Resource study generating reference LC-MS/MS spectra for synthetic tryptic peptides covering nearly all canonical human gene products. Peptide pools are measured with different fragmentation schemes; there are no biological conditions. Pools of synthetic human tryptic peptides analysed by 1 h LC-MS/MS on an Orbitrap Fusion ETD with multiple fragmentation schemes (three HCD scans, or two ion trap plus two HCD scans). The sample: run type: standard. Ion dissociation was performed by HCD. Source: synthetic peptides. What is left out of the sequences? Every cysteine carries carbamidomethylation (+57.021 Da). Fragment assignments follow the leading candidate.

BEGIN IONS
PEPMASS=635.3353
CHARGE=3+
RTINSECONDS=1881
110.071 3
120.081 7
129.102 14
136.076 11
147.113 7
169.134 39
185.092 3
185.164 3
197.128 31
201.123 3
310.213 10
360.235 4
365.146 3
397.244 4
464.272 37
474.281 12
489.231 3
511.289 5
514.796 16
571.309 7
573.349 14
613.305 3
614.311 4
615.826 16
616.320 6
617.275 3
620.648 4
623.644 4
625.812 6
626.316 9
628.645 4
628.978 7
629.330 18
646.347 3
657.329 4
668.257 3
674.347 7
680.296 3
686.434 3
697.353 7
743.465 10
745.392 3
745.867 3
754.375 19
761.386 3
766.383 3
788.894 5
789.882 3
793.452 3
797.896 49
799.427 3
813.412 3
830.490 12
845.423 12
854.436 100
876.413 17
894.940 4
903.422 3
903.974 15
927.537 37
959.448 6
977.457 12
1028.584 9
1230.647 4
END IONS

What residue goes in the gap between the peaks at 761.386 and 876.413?
For a gap of 115.027, the match is aspartate (D), with residue mass 115.027.

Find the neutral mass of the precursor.
Taking the proton mass 1.00728 off the m/z and then multiplying by 3 gives 1902.984 Da.

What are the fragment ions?
m/z 147.113: y1
m/z 360.235: y3
m/z 474.281: y4
m/z 573.349: y5
m/z 686.434: y6
m/z 830.490: y8
m/z 927.537: y9
m/z 464.272: y9^2+
m/z 1028.584: y10
m/z 514.796: y10^2+
m/z 1230.647: y12
m/z 615.826: y12^2+
m/z 697.353: y13^2+
m/z 754.375: y14^2+
m/z 797.896: y15^2+
m/z 854.436: y16^2+
m/z 903.974: y17^2+
m/z 197.128: b2
m/z 310.213: b3
m/z 397.244: b4
m/z 511.289: b5
m/z 674.347: b6
m/z 761.386: b7
m/z 876.413: b8
m/z 977.457: b9
m/z 129.102: y1-H2O
m/z 745.867: y14-NH3^2+
m/z 788.894: y15-H2O^2+
m/z 845.423: y16-H2O^2+
m/z 657.329: b6-NH3
m/z 959.448: b9-H2O
m/z 169.134: a2
m/z 629.330: precursor-H2O^3+
m/z 185.092: internal PS
m/z 201.123: internal LS
m/z 365.146: internal SNY
m/z 136.076: Imm-Y

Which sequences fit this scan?
- PVLSNYSDTPSGLVNGRK (confidence 99%)

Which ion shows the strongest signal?
The annotation at m/z 854.436 is y16^2+, which stands for the last 16 residues (LSNYSDTPSGLVNGRK), charge 2+.

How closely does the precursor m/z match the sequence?
That is an error of +2.2 ppm, since the calculated m/z is 635.3339.